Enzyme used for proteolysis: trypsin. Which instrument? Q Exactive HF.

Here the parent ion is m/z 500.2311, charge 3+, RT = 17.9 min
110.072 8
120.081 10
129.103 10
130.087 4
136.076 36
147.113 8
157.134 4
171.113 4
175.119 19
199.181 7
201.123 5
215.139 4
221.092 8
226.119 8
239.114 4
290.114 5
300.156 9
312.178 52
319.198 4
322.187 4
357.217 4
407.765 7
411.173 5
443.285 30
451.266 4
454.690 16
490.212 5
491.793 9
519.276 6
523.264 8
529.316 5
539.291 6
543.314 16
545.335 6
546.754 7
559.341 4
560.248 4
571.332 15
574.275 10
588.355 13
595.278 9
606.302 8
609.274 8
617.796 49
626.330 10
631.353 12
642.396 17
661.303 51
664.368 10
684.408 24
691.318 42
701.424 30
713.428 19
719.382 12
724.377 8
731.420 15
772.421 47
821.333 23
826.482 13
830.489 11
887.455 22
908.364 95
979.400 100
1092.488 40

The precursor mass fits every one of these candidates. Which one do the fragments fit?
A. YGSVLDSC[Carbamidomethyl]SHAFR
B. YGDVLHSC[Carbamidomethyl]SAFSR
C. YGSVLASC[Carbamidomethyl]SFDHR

(C)

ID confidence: 99%
Fragment ions: 979.400: y_8 | 908.364: y_7 | 312.178: y_2 | 661.303: y_5 | 1092.488: y_9 | 136.076: Y immonium | 821.333: y_6 | 175.119: y_1 | 454.690: y_7++ | 120.081: F immonium | 574.275: y_4 | 221.092: b_2 | 110.072: H immonium | 546.754: y_9++ | 411.173: y_6++ | 490.212: y_8++ | 290.114: b_3-H2O